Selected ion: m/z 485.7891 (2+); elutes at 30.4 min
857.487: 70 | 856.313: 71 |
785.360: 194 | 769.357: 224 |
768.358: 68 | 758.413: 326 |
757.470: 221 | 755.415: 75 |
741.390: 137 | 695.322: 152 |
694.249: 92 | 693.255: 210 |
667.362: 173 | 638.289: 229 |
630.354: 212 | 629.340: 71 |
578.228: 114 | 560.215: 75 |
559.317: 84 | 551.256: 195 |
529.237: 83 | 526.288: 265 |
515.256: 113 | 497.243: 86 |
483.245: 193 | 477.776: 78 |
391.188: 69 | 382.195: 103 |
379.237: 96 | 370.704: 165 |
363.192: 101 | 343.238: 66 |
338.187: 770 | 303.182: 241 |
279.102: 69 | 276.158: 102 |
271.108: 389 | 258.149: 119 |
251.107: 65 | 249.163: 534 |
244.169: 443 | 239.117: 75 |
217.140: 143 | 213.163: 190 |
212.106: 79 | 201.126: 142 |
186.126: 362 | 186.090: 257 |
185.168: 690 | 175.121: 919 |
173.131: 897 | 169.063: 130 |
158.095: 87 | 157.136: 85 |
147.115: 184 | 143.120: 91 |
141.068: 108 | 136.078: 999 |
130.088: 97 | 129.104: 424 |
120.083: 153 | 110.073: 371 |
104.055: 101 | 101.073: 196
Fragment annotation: 147.115 y1+, 244.169 y2+, 343.238 y3+, 559.317 y5+, 630.354 y6+, 758.413 y7+, 857.487 y8+, 213.163 b2+, 129.104 y1-H2O+, 130.088 y1-NH3+, 741.390 y7-NH3+, 370.704 y7-H2O++, 185.168 a2+, 101.073 Q immonium
Best match: IVQASEVPK [99%]
Mods: none | Molecular formula: C43H75N11O14 | Matched intensity: 24% | Backbone bonds with an ion: 7 of 8 | Protein match: Peptidyl-prolyl cis-trans isomerase (BTBSAS_220004, A0A1D2LSK3) | Neutral mass: 969.564 Da | Specificity: one end was not made by the enzyme

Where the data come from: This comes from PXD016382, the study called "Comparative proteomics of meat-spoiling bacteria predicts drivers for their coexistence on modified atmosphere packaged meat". Sample details: material: bacterial cells; medium: meat simulation medium; time: exponential growth phase. Protease for the digest: trypsin. Mass spectrometer Q Exactive HF-X, fragmentation HCD.